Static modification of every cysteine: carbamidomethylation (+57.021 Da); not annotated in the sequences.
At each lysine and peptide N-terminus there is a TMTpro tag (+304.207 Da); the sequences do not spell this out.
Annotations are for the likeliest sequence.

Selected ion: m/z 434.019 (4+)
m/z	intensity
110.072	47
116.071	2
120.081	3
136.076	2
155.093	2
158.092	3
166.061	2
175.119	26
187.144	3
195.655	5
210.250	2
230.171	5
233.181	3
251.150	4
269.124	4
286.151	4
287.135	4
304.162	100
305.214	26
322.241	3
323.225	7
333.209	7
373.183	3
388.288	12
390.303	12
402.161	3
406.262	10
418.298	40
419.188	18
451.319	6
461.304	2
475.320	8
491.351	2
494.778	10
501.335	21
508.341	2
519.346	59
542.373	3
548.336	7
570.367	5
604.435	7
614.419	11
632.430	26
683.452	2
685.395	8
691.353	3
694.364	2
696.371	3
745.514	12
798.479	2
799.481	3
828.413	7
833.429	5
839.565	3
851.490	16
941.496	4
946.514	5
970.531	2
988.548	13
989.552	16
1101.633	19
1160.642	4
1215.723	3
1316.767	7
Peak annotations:
| m/z | ion |
|---|---|
| 175.119 | y1 +R |
| 304.162 | y2 +E |
| 419.188 | y3 +N[Deamidated] |
| 851.490 | y4 +K |
| 988.548 | y5 +H |
| 494.778 | y5²⁺ |
| 1101.633 | y6 +L |
| 418.298 | b1 +I |
| 519.346 | b2 +T |
| 632.430 | b3 +I |
| 745.514 | b4 +L |
| 158.092 | y1-NH3 |
| 286.151 | y2-H2O |
| 287.135 | y2-NH3 |
| 402.161 | y3-NH3 |
| 970.531 | y5-H2O |
| 501.335 | b2-H2O |
| 614.419 | b3-H2O |
| 390.303 | a1 |
| 491.351 | a2 |
| 604.435 | a3 |
| 251.150 | internal LH |
| 542.373 | internal HK-CO |
| 548.336 | internal KN[Deamidated] |
| 570.367 | internal HK |
| 683.452 | internal LHK |
| 685.395 | internal HKN[Deamidated] |
| 798.479 | internal LHKN[Deamidated] |
| 110.072 | imm(H) |
| 305.214 | tag ion |
| 989.552 | y5 13C |
Putative peptide: ITILHKN[Deamidated]ER
Assignment confidence: 0.99
Chemical formula: C65[13C]14H135N17[15N]4O21
Theoretical neutral mass: 1732.0492 Da
Matched intensity: 79%
Cleavages seen: 8 of 8
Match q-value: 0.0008
From protein: F-box/WD repeat-containing protein 12 isoform X1 (FBXW12, A0A9F5J144)
Residues: 332-340
Protein's organism: Python bivittatus
Precursor neutral mass: 1732.047 Da

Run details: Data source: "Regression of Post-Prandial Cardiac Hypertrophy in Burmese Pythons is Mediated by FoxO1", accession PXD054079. Species: Python bivittatus. Sample conditions: material: heart ventricle tissue; mixed: pooled feeding timepoints (TMT multiplex). Proteins were digested with trypsin. Spectra were acquired on Q Exactive HF-X. Fragment peaks have been charge-reduced to 1+ wherever their charge could be determined.